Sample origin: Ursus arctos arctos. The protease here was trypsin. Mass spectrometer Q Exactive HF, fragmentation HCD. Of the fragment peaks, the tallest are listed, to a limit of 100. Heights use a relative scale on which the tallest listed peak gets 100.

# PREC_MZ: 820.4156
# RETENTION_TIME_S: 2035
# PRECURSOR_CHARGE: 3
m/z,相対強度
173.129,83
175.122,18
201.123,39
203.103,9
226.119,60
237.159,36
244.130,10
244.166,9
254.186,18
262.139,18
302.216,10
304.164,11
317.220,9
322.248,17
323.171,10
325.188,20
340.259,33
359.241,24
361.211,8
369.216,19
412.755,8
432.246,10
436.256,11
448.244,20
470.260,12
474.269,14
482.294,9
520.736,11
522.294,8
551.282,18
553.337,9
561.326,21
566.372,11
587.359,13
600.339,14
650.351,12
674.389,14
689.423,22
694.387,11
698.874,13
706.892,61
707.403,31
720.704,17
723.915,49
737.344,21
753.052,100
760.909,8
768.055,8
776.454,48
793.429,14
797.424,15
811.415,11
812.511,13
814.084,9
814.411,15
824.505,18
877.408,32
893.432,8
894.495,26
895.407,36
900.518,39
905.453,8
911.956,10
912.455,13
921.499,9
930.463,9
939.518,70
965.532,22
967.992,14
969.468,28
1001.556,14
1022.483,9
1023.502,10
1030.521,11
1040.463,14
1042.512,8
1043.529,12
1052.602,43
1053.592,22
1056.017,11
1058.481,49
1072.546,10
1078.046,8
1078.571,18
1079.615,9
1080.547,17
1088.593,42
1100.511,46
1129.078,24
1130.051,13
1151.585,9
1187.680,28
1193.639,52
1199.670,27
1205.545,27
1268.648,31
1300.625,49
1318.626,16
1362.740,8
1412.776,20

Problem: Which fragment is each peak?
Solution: [(203.103, "b2"), (244.130, "y2-H2O"), (262.139, "y2"), (361.211, "y3"), (448.244, "y4"), (470.260, "y8++"), (561.326, "y5"), (600.339, "y10++"), (689.423, "y6"), (720.704, "y19+++"), (753.052, "y20+++"), (760.909, "y13++"), (776.454, "y7"), (814.411, "p-H2O+++"), (921.499, "y8-H2O"), (939.518, "y8"), (967.992, "y17++"), (1023.502, "y18-NH3++"), (1052.602, "y9"), (1080.547, "y19++"), (1129.078, "y20++"), (1199.670, "y10"), (1362.740, "y11")]

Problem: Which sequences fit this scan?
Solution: TTPPQLDADGTYFLYSKLSVDK [99%]